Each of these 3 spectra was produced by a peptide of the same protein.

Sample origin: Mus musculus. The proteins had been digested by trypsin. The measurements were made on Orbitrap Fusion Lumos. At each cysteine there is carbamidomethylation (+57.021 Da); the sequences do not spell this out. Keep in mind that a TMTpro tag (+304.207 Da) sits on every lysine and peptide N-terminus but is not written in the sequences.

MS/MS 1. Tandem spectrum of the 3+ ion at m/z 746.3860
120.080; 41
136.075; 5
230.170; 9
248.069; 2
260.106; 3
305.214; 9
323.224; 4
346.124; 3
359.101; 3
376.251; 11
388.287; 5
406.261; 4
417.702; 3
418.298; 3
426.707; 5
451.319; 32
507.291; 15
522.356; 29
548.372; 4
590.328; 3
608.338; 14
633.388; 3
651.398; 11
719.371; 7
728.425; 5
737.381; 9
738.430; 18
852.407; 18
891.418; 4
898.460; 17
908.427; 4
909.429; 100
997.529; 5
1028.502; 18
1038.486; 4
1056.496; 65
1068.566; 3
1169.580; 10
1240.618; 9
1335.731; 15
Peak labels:
451.319 → y1
522.356 → y2
651.398 → y3
738.430 → y4
898.460 → y5
997.529 → y6
1068.566 → y7
376.251 → b1
507.291 → b2
608.338 → b3
737.381 → b4
852.407 → b5
909.429 → b6
1056.496 → b7
1169.580 → b8
1240.618 → b9
633.388 → y3-H2O
590.328 → b3-H2O
719.371 → b4-H2O
891.418 → b6-H2O
1038.486 → b7-H2O
1028.502 → a7
248.069 → internal-CS
260.106 → internal-VC
346.124 → internal-TED
120.080 → imm(F)
305.214 → intact tag
Putative peptide: AMTEDGFLAVCSEAK (prob. 0.99)

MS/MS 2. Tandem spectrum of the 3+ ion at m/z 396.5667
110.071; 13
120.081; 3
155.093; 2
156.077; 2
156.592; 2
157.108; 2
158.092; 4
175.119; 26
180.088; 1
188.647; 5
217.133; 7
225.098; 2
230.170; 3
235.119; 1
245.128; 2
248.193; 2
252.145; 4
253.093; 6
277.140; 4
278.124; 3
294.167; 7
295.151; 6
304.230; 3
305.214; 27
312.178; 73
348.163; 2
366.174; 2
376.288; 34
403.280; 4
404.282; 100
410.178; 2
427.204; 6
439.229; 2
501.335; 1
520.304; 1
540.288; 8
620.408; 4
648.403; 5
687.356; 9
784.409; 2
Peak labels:
175.119 → y1
312.178 → y2
156.592 → y2++
427.204 → y3
540.288 → y4
687.356 → y5
784.409 → y6
404.282 → b1
501.335 → b2
648.403 → b3
157.108 → y1-H2O
158.092 → y1-NH3
294.167 → y2-H2O
295.151 → y2-NH3
410.178 → y3-NH3
376.288 → a1
620.408 → a3
217.133 → internal-PF-CO
225.098 → internal-DH-CO
245.128 → internal-PF
253.093 → internal-DH
366.174 → internal-LDH
110.071 → imm(H)
120.081 → imm(F)
305.214 → intact tag
Putative peptide: VPFLDHR (prob. 0.99)

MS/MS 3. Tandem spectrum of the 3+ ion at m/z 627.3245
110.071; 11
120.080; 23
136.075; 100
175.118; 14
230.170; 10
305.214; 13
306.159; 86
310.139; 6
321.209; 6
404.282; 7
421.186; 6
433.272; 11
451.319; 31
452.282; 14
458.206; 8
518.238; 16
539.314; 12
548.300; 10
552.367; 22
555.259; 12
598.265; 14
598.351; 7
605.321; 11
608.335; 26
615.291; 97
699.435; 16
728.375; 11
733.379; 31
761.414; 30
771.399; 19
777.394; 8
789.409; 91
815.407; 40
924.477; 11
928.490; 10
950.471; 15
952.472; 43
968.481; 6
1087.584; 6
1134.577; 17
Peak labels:
175.118 → y1
306.159 → y2
421.186 → y3
518.238 → y4
615.291 → y5
728.375 → y6
815.407 → y7
928.490 → y8
452.282 → b1
539.314 → b2
789.409 → b4
952.472 → b5
598.265 → y5-NH3
608.335 → b3-H2O
771.399 → b4-H2O
1134.577 → b7-H2O
598.351 → a3
761.414 → a4
924.477 → a5
310.139 → internal-PPD
120.080 → imm(F)
136.075 → imm(Y)
305.214 → intact tag
Putative peptide: FSSYYLSLPPDMR (prob. 0.99)

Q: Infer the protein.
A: Asparagine synthetase [glutamine-hydrolyzing] (Asns, Q61024).

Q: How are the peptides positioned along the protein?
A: AMTEDGFLAVCSEAK (148-162), VPFLDHR (418-424), FSSYYLSLPPDMR (425-437).

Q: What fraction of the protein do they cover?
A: 6% coverage, from 35 of 561 residues.